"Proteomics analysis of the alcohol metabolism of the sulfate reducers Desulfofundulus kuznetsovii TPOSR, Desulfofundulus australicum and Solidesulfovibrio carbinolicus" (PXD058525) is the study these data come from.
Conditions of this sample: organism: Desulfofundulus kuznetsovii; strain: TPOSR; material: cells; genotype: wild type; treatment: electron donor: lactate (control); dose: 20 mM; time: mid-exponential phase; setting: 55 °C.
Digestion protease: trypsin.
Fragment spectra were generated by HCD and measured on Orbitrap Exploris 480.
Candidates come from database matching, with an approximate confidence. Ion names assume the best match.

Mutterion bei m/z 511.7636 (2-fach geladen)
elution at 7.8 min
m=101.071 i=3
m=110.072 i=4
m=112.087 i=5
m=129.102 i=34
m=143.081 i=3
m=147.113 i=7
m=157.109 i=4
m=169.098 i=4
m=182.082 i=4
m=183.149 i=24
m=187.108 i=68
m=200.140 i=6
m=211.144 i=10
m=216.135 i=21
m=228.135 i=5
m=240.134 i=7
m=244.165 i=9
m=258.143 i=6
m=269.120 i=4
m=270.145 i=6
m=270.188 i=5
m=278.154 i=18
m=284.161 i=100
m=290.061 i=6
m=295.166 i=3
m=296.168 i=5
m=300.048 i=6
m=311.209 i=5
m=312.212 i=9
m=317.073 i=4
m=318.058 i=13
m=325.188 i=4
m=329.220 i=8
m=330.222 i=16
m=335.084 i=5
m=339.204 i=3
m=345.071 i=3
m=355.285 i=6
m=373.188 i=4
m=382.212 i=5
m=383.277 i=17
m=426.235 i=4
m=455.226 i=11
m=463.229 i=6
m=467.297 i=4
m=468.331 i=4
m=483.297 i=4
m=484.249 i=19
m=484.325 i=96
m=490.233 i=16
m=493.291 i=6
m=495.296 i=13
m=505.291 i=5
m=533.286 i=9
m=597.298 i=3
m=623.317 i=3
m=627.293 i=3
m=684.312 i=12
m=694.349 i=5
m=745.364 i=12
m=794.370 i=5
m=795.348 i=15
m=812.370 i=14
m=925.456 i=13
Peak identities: y1 +K 147.113, y2 +M 278.154, y4 +PD 490.233, y5 +H 627.293, y6 +G 684.312, y7 +Q 812.370, y8 +L 925.456, y8^2 463.229, b2 +PL 211.144, b3 +Q 339.204, b5 +GH 533.286, b7 +PD 745.364, b7^2 373.188, y1-H2O 129.102, y7-H2O 794.370, y7-NH3 795.348, b5-H2O^2 258.143, a2 183.149, a3 311.209, a5 505.291, immonium Q 101.071, immonium H 110.072
ID: PLQGHPDMK - 90%
Mods: none | Theoretical neutral mass: 1021.5015 Da | Error: +10.9 ppm | Bond coverage: 7 of 8 | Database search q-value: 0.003 | Measured neutral mass: 1021.513 Da | Cleavage: one end was not made by the enzyme